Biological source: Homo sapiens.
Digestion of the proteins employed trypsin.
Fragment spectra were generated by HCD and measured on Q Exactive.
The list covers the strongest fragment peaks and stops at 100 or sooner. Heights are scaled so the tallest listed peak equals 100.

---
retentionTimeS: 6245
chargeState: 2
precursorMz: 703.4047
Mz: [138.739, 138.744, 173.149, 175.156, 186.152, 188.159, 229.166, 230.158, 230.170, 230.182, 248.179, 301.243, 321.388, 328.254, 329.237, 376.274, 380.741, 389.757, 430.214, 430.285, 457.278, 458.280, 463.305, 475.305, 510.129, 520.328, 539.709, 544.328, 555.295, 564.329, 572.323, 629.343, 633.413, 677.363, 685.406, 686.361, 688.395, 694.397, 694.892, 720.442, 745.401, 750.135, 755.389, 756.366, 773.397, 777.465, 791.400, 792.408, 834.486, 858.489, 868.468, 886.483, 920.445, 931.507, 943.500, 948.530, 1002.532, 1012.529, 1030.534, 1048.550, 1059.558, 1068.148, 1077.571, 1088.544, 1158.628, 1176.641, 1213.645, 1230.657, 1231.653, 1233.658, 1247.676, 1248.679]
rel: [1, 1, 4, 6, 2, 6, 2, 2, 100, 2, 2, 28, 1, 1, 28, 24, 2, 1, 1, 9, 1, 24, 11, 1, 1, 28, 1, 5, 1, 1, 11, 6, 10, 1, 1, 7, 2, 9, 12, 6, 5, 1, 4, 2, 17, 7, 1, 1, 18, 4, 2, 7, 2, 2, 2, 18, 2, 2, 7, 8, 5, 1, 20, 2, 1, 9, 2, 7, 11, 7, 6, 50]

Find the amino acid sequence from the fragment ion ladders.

Since the precursor at m/z 703.4047 has charge 2+, its neutral mass is 1404.795 Da.

y series, C-terminal end first, starting from the mass of water plus a proton (19.018):
y1 376.274: +357.256 = K(+229.16)
y2 463.305: +87.031 = S
y3 520.328: +57.023 = G
y4 633.413: +113.085 = L/I
y5 720.442: +87.029 = S
y6 777.465: +57.023 = G
y7 834.486: +57.021 = G
y8 948.530: +114.044 = N
y9 1077.571: +129.041 = E
Gap from the last y ion to MH+: 328.23 = V with the terminal +229.16

The b ladder begins at 1.007 (a proton) and is read from the N-terminus:
b1 329.237: +328.230 = V with the terminal +229.16
b2 458.280: +129.043 = E
b3 572.323: +114.043 = N
b4 629.343: +57.020 = G
b5 686.361: +57.018 = G
b6 773.397: +87.036 = S
b7 886.483: +113.086 = L/I
b8 943.500: +57.017 = G
b9 1030.534: +87.034 = S
Between the last b ion and the whole peptide (MH+ - H2O): 357.26 = K(+229.16)

Sequence matched: [TMT6plex]-VENGGSLGSK[TMT6plex] (theoretical mass 1404.798 Da). Telling L from I takes more than these masses.

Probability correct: 99%
Fragment assignments: 230.170 (cleaved tag) | 301.243 (a1) | 329.237 (b1) | 376.274 (y1) | 430.285 (a2) | 458.280 (b2) | 463.305 (y2) | 520.328 (y3) | 544.328 (a3) | 555.295 (b3-NH3) | 572.323 (b3) | 629.343 (b4) | 633.413 (y4) | 686.361 (b5) | 694.397 (parent-H2O++) | 694.892 (parent-NH3++) | 720.442 (y5) | 745.401 (a6) | 755.389 (b6-H2O) | 756.366 (b6-NH3) | 773.397 (b6) | 777.465 (y6) | 834.486 (y7) | 858.489 (a7) | 868.468 (b7-H2O) | 886.483 (b7) | 931.507 (y8-NH3) | 943.500 (b8) | 948.530 (y8) | 1012.529 (b9-H2O) | 1030.534 (b9) | 1059.558 (y9-H2O) | 1077.571 (y9)